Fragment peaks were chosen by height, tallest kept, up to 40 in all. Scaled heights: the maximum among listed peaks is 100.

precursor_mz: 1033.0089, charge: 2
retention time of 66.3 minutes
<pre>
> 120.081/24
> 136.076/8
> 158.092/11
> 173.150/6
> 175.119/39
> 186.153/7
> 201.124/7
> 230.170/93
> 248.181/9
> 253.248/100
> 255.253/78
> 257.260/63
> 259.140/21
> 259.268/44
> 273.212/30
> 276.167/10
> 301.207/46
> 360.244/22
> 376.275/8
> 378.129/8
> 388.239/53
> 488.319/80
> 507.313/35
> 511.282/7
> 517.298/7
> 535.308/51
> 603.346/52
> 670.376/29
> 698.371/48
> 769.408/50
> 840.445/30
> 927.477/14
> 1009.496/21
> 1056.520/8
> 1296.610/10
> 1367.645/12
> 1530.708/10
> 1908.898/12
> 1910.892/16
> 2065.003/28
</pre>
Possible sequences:
- [+229.1629]-ASFYAASESGFDDLVTR, 99%
Modified residues: a TMT 6/10/11-plex tag on the N-terminus | Calculated monoisotopic mass: 2064.0003 Da | Precursor mass error: +1.4 ppm | Matched intensity: 71% | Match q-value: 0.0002 | From protein: Gfo/Idh/MocA-like oxidoreductase N-terminal domain-containing protein (KIW84_012615, A0A9D5GWY1) | Protein's organism: Pisum sativum | Neutral mass: 2064.003 Da | Order not shown by the fragments: S9-D12, L14-V15
Peak labels:
imm. F 120.08
imm. Y 136.08
y1-NH3+ 158.09
y1+ 175.12
int VT 201.12
whole tag 230.17
y2-NH3+ 259.14
a1+ 273.21
y2+ 276.17
b1+ 301.21
a2+ 360.24
int FDD 378.13
b2+ 388.24
y4+ 488.32
a3+ 507.31
b3-H2O+ 517.30
b3+ 535.31
y5+ 603.35
a4+ 670.38
b4+ 698.37
b5+ 769.41
b6+ 840.45
b7+ 927.48
y9+ 1009.50
b8+ 1056.52
y12+ 1296.61
y13+ 1367.65
y14+ 1530.71
precursor+ 2065.00

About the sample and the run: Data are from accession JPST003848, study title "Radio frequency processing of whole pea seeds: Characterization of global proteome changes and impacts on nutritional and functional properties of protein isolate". The sample was sourced from Lathyrus oleraceus subsp. oleraceus. Sample details: material: seed protein isolate. Proteins were subjected to digestion with trypsin. What were the spectra measured on? Q Exactive.